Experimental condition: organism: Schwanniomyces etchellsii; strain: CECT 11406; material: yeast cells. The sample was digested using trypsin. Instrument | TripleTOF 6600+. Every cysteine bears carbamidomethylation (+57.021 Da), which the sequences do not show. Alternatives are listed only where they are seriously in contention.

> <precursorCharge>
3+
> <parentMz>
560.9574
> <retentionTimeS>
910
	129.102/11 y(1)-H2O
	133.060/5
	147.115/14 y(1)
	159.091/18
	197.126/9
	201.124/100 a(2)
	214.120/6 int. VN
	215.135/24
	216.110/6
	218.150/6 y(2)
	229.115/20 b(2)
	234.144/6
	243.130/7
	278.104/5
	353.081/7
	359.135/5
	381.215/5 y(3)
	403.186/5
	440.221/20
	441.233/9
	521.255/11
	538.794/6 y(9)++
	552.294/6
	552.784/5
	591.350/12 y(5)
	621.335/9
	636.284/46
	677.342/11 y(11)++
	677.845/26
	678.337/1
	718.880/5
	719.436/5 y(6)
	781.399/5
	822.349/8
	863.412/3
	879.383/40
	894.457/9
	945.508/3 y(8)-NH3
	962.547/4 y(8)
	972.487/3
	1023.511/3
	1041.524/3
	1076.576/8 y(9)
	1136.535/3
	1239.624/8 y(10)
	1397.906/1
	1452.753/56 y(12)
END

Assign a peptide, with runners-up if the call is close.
{"DIVNYNNEKPIYAK": "99%"}

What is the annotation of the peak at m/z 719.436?
At m/z 719.436 the ion is y(6), which denotes the last 6 residues (KPIYAK), charge 1+.

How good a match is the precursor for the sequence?
The calculated value is m/z 560.9579, and the resulting error is -0.9 ppm.